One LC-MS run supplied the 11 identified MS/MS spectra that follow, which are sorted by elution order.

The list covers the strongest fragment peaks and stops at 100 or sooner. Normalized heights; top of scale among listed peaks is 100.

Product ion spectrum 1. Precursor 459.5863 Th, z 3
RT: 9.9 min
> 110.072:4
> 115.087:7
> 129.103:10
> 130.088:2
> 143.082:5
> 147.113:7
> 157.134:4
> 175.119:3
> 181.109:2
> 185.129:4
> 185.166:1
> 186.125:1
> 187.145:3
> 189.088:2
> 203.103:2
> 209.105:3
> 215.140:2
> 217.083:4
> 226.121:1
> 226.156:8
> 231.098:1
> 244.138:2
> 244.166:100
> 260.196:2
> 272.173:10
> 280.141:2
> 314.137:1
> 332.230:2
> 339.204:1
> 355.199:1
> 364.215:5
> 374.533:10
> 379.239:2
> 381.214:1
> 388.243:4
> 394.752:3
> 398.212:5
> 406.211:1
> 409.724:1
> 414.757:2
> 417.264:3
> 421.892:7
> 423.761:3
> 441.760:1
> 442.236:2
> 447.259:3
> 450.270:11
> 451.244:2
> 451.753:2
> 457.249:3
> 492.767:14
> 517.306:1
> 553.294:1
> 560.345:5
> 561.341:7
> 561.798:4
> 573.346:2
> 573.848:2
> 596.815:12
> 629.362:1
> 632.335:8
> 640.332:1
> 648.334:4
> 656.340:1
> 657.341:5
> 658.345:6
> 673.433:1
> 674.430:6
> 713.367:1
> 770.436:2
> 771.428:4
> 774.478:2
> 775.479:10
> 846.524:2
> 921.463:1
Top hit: IAAHAADVAREPR
Match probability: 99%
PTMs: none
Error: +3.6 ppm
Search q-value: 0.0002
Peaks accounted for:
- 110.07: immonium H
- 157.13: a2
- 175.12: y1
- 185.13: b2
- 272.17: y2
- 364.22: y6++
- 374.53: y10+++
- 398.21: y11+++
- 421.89: y12+++
- 457.25: y8++
- 492.77: y9++
- 553.29: b11++
- 596.82: y11++
- 632.34: y12++
Probably mixed in: AATLIDGKK, 2+, precursor 458.78. Ions: b2 143.08, y1 147.11, y3 332.23, y4 447.26, y5 560.35, y7 774.48

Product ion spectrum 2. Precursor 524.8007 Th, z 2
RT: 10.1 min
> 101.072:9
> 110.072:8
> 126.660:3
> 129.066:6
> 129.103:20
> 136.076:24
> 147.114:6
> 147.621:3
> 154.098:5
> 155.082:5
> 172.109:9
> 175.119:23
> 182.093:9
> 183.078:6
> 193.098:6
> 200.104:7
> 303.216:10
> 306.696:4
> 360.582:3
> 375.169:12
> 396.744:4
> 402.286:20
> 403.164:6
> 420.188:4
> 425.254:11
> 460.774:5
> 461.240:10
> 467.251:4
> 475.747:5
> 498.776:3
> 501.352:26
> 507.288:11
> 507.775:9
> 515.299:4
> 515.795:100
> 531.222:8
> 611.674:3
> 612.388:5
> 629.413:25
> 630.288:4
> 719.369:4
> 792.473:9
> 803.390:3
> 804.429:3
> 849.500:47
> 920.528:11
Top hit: QAGYQVVKR
Match probability: 99%
PTMs: none
Error: +4.1 ppm
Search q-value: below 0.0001
Peaks accounted for:
- 101.07: a1
- 129.07: internal AG
- 136.08: immonium Y
- 172.11: a2
- 175.12: y1
- 182.09: b2-H2O
- 183.08: b2-NH3
- 200.10: b2
- 303.22: y2
- 306.70: y5-NH3++
- 396.74: y6++
- 402.29: y3
- 403.16: b4-NH3
- 420.19: b4
- 425.25: y7++
- 460.77: y8++
- 501.35: y4
- 515.80: prec-H2O++
- 531.22: b5-NH3
- 612.39: y5-NH3
- 629.41: y5
- 630.29: b6-NH3
- 792.47: y6
- 849.50: y7
- 920.53: y8

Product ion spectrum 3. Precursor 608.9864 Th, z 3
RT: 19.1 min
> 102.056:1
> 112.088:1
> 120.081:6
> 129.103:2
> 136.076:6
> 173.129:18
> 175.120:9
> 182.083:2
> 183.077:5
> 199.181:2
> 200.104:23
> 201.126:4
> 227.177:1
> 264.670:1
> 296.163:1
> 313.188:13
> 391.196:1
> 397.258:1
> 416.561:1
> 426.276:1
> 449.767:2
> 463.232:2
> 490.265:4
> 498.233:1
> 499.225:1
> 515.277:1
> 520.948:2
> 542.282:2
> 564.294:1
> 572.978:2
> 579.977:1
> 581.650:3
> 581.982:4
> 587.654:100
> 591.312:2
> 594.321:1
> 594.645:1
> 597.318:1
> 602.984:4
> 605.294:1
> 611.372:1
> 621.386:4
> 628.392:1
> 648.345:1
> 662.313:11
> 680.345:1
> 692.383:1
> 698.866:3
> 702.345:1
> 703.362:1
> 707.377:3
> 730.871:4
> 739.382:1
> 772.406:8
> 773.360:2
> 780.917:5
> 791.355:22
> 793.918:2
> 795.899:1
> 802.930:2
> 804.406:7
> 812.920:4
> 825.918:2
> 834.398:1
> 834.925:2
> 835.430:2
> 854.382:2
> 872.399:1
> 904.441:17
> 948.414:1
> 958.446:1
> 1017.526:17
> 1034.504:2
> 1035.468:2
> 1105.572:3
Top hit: SLFTERENGVM(+15.99)TLRR
Match probability: 90%
PTMs: oxidation on M11
Error: +3.4 ppm
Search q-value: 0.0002
Peaks accounted for:
- 102.06: immonium E
- 112.09: immonium R-NH3
- 120.08: immonium F
- 173.13: a2
- 175.12: y1
- 201.13: b2
- 264.67: y4-NH3++
- 542.28: y13+++
- 579.98: y14+++
- 587.65: prec-CH4SO+++
- 602.98: prec-H2O+++
- 628.39: y5-CH4SO
- 680.35: y11-NH3++
- 692.38: y5
- 730.87: y12-NH3++
- 739.38: y12++
- 780.92: y13-CH4SO++
- 804.41: y13-NH3++
- 812.92: y13++
- 825.92: b14++
- 1034.50: b9
Probably mixed in: AQLIEGDVTDR, 2+, precursor 608.81. Ions: b2 200.10, b3 313.19, y3 391.20, b4 426.28, y4 490.27, y5 605.29, y6 662.31, y7 791.36, y8 904.44, y9 1017.53

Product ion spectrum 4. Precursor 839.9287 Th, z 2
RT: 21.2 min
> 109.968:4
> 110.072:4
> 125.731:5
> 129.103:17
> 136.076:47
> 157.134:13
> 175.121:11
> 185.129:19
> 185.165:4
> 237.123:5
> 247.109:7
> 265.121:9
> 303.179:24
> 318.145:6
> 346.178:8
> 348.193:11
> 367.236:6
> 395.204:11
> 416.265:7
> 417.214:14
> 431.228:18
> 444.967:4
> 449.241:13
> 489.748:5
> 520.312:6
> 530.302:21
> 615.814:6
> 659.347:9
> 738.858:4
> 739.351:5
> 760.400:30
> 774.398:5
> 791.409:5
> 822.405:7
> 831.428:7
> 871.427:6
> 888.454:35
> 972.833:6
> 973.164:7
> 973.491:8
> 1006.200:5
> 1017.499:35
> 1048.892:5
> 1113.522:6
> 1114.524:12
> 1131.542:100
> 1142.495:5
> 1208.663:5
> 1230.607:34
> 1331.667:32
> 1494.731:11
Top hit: IAYTVNEQTENIGAR
Match probability: 99%
PTMs: none
Error: +6.3 ppm
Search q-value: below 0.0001
Peaks accounted for:
- 136.08: immonium Y
- 157.13: a2
- 175.12: y1
- 185.13: b2
- 237.12: internal YT-CO
- 247.11: internal YT-H2O
- 265.12: internal YT
- 303.18: y3
- 348.19: b3
- 416.27: y4
- 431.23: b4-H2O
- 449.24: b4
- 530.30: y5
- 615.81: y11++
- 659.35: y6
- 738.86: y13-H2O++
- 739.35: y13-NH3++
- 760.40: y7
- 791.41: b7
- 871.43: y8-NH3
- 888.45: y8
- 1017.50: y9
- 1113.52: y10-H2O
- 1114.52: y10-NH3
- 1131.54: y10
- 1230.61: y11
- 1331.67: y12
- 1494.73: y13

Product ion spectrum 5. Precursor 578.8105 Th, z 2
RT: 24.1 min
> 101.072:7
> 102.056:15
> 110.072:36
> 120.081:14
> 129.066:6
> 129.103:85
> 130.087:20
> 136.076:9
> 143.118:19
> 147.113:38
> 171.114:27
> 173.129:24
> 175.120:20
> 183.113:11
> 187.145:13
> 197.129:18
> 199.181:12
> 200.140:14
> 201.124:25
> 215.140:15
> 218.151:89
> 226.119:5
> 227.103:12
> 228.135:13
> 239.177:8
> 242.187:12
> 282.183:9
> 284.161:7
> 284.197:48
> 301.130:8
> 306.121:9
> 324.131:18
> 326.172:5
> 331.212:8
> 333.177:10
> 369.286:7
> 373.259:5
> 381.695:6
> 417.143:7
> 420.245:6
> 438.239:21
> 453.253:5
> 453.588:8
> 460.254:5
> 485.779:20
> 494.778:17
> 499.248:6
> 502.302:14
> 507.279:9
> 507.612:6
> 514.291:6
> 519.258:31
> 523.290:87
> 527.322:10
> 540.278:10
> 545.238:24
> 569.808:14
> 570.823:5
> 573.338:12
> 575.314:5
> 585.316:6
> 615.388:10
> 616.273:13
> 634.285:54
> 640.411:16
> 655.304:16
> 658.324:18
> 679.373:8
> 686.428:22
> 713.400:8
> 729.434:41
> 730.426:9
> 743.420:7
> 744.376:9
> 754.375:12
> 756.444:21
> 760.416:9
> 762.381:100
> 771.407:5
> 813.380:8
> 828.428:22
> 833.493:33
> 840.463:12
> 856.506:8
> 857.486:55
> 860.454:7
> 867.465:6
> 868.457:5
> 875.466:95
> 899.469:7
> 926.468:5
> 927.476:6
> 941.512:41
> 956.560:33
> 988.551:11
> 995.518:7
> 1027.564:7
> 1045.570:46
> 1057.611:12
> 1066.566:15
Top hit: EGHFLLEGVR
Match probability: 90%
PTMs: none
Error: +2.4 ppm
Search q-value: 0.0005
Peaks accounted for:
- 102.06: a1
- 110.07: immonium H
- 120.08: immonium F
- 175.12: y1
- 306.12: b3-H2O
- 324.13: b3
- 331.21: y3
- 460.25: y4
- 485.78: y8++
- 514.29: y9++
- 569.81: prec-H2O++
- 573.34: y5
- 686.43: y6
- 833.49: y7
- 1027.56: y9
Probably mixed in: VTVQNLEVVR, 2+, precursor 578.84. Ions: b2 201.12, y3 373.26, y4 502.30, y5 615.39, y6 729.43, y7 857.49, y8 956.56, y9 1057.61

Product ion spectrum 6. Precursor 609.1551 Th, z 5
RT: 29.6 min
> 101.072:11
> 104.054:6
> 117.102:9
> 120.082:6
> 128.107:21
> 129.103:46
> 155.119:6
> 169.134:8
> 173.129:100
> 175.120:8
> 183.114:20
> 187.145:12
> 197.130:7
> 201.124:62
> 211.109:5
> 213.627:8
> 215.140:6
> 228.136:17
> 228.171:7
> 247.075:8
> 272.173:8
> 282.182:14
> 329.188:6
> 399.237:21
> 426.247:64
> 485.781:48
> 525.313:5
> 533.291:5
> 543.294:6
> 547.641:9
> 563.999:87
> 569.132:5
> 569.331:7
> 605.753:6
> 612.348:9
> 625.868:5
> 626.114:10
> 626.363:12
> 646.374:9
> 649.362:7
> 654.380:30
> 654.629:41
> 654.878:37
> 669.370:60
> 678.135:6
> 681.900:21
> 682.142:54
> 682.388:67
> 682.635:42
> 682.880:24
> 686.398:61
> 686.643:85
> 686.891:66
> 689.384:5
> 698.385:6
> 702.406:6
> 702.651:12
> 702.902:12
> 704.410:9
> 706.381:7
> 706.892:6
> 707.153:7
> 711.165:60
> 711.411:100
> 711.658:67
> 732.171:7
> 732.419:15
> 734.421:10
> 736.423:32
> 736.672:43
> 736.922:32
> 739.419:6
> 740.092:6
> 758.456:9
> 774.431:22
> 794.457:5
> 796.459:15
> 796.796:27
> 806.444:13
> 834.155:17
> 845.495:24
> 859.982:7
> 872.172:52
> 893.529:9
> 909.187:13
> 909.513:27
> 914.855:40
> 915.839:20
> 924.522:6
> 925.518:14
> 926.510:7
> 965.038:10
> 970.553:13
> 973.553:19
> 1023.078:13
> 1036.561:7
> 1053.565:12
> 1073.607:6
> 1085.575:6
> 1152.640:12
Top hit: VTVQNLEVVRVDPERNLLAVKGSVPGPR
Match probability: 99%
PTMs: none
Error: +8.1 ppm
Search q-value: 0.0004
Peaks accounted for:
- 101.07: immonium Q
- 173.13: a2
- 175.12: y1
- 183.11: b2-H2O
- 201.12: b2
- 213.63: y4++
- 272.17: y2
- 282.18: b3-H2O
- 399.24: y8++
- 426.25: y4
- 525.31: y5
- 564.00: y16+++
- 569.13: y26^5
- 569.33: y26^5 isotope
- 605.75: prec-NH3^5
- 612.35: y6
- 669.37: y7
- 796.46: y22+++
- 796.80: y22+++ isotope
- 834.16: y23+++
- 845.50: y16++
- 872.17: y24+++
- 914.86: y25+++
- 1073.61: b19++

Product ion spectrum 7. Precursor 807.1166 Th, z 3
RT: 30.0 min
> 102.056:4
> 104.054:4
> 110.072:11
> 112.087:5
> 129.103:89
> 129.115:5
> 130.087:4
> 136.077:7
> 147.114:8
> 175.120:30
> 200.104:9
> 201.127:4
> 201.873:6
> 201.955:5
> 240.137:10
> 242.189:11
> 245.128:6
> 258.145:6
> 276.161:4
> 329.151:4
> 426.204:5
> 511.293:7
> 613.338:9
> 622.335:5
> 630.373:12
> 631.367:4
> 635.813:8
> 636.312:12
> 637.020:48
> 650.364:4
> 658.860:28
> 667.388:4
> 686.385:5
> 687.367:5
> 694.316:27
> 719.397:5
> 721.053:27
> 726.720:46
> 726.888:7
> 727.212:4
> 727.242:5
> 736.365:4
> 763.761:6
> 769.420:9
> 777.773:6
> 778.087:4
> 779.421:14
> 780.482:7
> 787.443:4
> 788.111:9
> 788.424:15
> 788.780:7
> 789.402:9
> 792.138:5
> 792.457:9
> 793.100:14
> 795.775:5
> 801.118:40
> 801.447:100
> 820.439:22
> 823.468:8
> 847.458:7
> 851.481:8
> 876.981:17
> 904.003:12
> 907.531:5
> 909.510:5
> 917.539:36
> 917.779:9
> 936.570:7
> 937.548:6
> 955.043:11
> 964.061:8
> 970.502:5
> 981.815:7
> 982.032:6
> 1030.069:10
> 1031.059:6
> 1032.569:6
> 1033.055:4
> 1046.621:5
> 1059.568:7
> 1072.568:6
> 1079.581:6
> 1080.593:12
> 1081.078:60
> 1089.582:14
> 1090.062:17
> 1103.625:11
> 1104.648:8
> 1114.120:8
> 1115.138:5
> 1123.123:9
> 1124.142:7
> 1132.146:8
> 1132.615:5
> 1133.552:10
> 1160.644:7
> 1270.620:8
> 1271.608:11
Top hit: LKPGDRLPPERELAQLMNVSR
Match probability: 99%
PTMs: none
Error: +4.7 ppm
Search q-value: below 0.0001
Peaks accounted for:
- 102.06: immonium E
- 104.05: immonium M
- 112.09: immonium R-NH3
- 129.12: immonium R
- 175.12: y1
- 242.19: b2
- 245.13: y2-NH3
- 511.29: b5
- 630.37: b11++
- 650.36: b6-NH3
- 658.86: y11++
- 667.39: b6
- 686.39: b12-NH3++
- 719.40: y6
- 769.42: y20+++
- 780.48: b7
- 801.12: prec-H2O+++
- 801.45: prec-NH3+++
- 820.44: y14++
- 847.46: y7
- 876.98: y15++
- 907.53: b16++
- 955.04: y16++
- 964.06: b17-H2O++
- 1030.07: b18++
- 1079.58: b19++
- 1080.59: y19-H2O++
- 1081.08: y19-NH3++
- 1089.58: y19++
- 1103.63: b10
- 1114.12: b20-H2O++
- 1123.12: b20++

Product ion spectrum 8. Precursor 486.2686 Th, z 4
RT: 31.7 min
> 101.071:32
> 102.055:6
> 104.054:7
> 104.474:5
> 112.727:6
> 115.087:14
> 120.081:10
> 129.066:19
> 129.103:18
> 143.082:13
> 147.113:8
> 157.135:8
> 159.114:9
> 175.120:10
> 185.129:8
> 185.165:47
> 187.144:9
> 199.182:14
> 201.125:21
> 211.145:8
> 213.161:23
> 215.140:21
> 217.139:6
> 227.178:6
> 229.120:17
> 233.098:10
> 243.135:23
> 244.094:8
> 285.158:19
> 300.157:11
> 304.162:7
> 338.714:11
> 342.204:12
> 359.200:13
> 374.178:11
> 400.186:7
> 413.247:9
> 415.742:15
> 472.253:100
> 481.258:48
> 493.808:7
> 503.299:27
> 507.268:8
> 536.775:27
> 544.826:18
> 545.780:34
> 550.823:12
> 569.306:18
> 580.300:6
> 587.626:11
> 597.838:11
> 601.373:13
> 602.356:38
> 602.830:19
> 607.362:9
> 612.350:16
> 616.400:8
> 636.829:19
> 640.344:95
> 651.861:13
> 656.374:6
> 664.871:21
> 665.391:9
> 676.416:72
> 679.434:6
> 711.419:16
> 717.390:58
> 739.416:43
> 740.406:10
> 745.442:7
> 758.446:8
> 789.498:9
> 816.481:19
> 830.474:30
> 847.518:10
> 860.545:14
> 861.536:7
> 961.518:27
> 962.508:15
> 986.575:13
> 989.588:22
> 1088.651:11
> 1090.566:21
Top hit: RSIDPAVLEMIDVAKER
Match probability: 99%
PTMs: none
Error: +5.1 ppm
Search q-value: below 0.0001
Peaks accounted for:
- 102.06: immonium E
- 104.05: immonium M
- 175.12: y1
- 185.17: internal VL-CO
- 201.13: internal SI
- 213.16: internal VL
- 215.14: internal LE-CO
- 229.12: internal ID
- 243.14: internal LE
- 285.16: b5++
- 304.16: y2
- 342.20: internal VLE
- 359.20: y6++
- 374.18: internal LEM
- 415.74: y7++
- 472.25: b4
- 481.26: y8++
- 503.30: y4
- 536.78: y9-H2O++
- 545.78: y9++
- 569.31: b5
- 602.36: y5
- 612.35: a6
- 640.34: b6
- 651.86: y11++
- 711.42: a7
- 717.39: y6
- 739.42: b7
- 830.47: y7
- 961.52: y8
- 1090.57: y9
Probably mixed in: AAILVEALPYIRK, 3+, precursor 486.30. Ions: b2 143.08, y1 147.11, y5 676.42, y6 789.50, y8 989.59, y9 1088.65

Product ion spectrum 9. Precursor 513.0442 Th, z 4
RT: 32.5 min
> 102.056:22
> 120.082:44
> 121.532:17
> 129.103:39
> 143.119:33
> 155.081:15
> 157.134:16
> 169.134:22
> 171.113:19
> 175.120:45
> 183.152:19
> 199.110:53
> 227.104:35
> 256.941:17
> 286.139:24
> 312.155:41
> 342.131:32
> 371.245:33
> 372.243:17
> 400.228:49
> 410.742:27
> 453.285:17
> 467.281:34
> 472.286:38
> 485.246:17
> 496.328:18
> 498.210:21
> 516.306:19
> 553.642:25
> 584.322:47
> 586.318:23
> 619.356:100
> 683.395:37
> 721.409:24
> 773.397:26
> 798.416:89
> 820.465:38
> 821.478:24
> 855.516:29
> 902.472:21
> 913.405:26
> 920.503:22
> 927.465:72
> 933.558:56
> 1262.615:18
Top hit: KGDHIIGVIPVDSVFTPVR
Match probability: 90%
PTMs: none
Error: +2.8 ppm
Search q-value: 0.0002
Peaks accounted for:
- 120.08: immonium F
- 175.12: y1
- 312.16: internal PVD
- 371.25: y3
- 410.74: b8++
- 467.28: b9++
- 472.29: y4
- 619.36: y5
- 721.41: b7
- 820.47: b8
- 902.47: y8-H2O
- 920.50: y8
- 933.56: b9

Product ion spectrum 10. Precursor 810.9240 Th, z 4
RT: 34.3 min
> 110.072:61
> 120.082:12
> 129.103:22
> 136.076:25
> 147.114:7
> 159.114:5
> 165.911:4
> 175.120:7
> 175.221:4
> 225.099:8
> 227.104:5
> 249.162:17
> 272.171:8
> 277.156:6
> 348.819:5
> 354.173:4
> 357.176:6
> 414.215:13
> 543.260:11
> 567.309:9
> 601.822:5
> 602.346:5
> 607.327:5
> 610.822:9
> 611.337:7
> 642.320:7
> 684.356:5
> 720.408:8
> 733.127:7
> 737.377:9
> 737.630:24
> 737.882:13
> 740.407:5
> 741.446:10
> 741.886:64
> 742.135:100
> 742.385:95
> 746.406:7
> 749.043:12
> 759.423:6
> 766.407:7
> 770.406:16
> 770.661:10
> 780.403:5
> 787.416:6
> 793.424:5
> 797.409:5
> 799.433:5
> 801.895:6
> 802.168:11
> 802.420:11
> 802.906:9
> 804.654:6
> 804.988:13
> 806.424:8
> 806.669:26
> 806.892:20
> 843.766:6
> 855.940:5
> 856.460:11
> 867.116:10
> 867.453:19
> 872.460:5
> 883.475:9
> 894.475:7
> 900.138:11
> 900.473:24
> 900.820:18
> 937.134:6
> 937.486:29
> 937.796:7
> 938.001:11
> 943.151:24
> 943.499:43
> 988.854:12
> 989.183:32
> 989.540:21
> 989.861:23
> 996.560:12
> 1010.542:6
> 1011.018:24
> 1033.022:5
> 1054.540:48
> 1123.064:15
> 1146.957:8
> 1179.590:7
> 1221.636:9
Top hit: YLHEVAGLLHSFYNSHRVITGDEALTAAR
Match probability: 90%
PTMs: none
Error: +6.0 ppm
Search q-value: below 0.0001
Peaks accounted for:
- 110.07: immonium H
- 120.08: immonium F
- 136.08: immonium Y
- 175.12: y1
- 249.16: a2
- 277.16: b2
- 357.18: internal EVAG
- 414.22: b3
- 543.26: b4
- 567.31: b10++
- 601.82: b11-H2O++
- 610.82: b11++
- 642.32: b5
- 684.36: b12++
- 741.89: y27++++
- 742.14: y27++++ isotope
- 742.39: y27++++ 2nd isotope
- 746.41: b19+++
- 749.04: y20+++
- 806.42: prec-H2O++++
- 806.67: prec-NH3++++
- 855.94: y16++
- 867.12: y24+++
- 867.45: y24+++ isotope
- 883.48: b8
- 900.14: y25+++
- 900.47: y25+++ isotope
- 937.49: y17++
- 943.15: y26+++
- 988.85: y27+++
- 989.18: y27+++ isotope
- 996.56: b9
- 1011.02: y18++
- 1054.54: y19++
- 1123.06: y20++
- 1179.59: y21++

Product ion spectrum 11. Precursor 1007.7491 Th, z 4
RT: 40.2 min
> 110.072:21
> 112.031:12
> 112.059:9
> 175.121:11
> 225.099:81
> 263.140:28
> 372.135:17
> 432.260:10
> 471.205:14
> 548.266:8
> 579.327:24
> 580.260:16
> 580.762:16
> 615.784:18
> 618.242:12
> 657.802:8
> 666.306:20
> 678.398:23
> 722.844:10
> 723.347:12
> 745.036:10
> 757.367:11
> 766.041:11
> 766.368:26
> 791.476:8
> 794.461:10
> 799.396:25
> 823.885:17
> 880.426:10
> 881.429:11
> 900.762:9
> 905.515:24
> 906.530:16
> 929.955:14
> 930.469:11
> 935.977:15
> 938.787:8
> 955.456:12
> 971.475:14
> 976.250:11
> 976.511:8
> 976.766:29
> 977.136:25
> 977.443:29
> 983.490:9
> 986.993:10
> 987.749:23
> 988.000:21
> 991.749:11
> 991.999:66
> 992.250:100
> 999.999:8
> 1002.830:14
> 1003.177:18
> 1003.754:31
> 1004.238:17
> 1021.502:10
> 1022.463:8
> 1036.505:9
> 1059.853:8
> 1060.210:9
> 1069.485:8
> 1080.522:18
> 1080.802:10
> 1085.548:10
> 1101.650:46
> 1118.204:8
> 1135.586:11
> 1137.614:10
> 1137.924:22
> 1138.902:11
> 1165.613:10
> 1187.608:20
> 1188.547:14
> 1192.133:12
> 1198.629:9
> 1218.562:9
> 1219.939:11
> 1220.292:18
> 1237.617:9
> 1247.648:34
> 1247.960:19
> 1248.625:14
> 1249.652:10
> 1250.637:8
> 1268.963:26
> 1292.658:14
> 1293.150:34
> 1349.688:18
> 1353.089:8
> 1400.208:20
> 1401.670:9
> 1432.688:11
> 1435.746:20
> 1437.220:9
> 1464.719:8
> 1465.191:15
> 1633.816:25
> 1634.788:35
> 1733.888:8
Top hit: SHM(+15.99)VM(+15.99)PHGIHATISDLVTQAHVGMDNDPVNLVFSAVR
Match probability: 99%
PTMs: oxidation on M3 and oxidation on M5
Error: +4.2 ppm
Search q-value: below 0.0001
Peaks accounted for:
- 110.07: immonium H
- 175.12: y1
- 225.10: b2
- 372.14: b3
- 432.26: y4
- 471.21: b4
- 579.33: y5
- 580.26: b10++
- 580.76: b10++ isotope
- 615.78: b11++
- 618.24: b5
- 666.31: b12++
- 678.40: y6
- 722.84: b13++
- 723.35: b13++ isotope
- 757.37: b14-H2O++
- 766.04: b21+++
- 766.37: b14++
- 791.48: y7
- 823.89: b15++
- 880.43: b16++
- 905.52: y8
- 929.96: b17++
- 971.48: b18-H2O++
- 991.75: prec-CH4SO++++
- 1002.83: y28+++
- 1022.46: b9
- 1085.55: y20++
- 1101.65: y10
- 1292.66: y24++
- 1293.15: y24++ isotope
- 1633.82: y15

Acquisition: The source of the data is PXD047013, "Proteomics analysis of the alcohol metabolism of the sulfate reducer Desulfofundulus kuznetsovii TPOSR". The biological source of the sample is Desulfofundulus sp. TPOSR. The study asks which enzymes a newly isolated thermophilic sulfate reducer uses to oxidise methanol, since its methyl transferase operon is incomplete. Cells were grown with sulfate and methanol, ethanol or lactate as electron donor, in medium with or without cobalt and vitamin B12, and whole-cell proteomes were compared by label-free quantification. The sample: strain: TPOSR (DSM 110707); genome: GCF_011393055.1; material: cells; treatment: lactate (20 mM) as electron donor; time: mid-exponential phase. Digested with trypsin. Spectra from Orbitrap Exploris 480, fragmentation method HCD.